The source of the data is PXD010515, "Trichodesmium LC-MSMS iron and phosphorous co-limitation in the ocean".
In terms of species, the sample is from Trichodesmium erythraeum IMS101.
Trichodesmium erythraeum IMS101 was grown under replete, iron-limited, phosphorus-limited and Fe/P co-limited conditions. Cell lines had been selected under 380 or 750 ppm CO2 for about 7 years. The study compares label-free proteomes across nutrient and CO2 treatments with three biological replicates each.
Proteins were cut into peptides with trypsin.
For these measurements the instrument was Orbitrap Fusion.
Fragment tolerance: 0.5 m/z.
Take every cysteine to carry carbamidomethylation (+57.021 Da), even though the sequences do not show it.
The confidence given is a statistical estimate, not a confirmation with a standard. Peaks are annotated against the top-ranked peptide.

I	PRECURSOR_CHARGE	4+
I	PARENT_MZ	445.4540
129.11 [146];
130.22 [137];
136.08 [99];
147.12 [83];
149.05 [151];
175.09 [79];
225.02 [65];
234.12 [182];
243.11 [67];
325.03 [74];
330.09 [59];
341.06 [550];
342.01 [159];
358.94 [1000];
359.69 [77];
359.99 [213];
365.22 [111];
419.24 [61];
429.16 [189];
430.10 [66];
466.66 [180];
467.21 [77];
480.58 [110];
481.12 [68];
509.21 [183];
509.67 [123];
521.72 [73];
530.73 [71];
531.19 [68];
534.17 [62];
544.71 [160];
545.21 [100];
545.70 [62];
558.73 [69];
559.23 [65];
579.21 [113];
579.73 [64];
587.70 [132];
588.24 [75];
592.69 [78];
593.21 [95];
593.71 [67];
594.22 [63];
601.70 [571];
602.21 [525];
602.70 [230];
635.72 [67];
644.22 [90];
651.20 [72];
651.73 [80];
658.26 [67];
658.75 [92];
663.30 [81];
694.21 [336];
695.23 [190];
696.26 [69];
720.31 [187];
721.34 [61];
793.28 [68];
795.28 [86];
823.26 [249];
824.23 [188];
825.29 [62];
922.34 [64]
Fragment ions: y1 +K = 147.12 | y2 +S = 234.12 | y3 +M = 365.22 | y6 +ANL = 663.30 | y7 +G = 720.31 | y8^2 +H = 429.16 | b4 = 531.19 | b6 +FD = 793.28 | b7 +E = 922.34 | b9^2 +HG = 558.73 | b11^2 +AN = 651.73 | b14^3 +LMS = 545.21 | y1-H2O = 129.11 | y7 isotope = 721.34
Rank 1: VCDRFDEHGANLMSK [almost certain, 99%]
Modifications: only the fixed ones | Formula: C73H115N23O25S2 | Calculated mass: 1777.7876 Da | Error: -0.4 ppm | Backbone bonds with an ion: 9 of 14 | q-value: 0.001 | Protein: Peptidase M16C associated (Tery_1179, Q116N7) | Residues: 721-735